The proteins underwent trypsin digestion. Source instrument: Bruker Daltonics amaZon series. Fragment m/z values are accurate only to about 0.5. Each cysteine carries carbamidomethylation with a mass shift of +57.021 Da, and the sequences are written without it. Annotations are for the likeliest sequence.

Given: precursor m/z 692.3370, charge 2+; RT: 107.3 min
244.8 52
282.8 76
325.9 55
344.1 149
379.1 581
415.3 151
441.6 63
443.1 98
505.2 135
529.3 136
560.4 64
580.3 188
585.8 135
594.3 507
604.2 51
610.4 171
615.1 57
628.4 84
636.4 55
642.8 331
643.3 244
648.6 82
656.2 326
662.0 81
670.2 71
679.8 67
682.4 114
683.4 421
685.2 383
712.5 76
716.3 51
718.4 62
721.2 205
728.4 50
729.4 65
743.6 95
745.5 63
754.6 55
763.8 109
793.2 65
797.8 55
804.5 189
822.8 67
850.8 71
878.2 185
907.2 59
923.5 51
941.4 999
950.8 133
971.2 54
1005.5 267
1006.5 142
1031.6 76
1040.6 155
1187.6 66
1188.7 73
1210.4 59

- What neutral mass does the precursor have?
  Mass (neutral) 1382.659 Da, computed as (m/z − 1.00728) × 2.

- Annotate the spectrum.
  379.1 = y3; 804.5 = y6; 941.4 = y7; 1040.6 = y8; 1187.6 = y9; 594.3 = y9++; 642.8 = y10++; 344.1 = b3; 443.1 = b4; 580.3 = b5; 1005.5 = b8; 923.5 = y7-H2O; 415.3 = a4; 683.4 = p-H2O++; 1006.5 = b8 M+1

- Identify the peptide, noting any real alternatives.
  VPFVHFYDGFR (confidence 99%)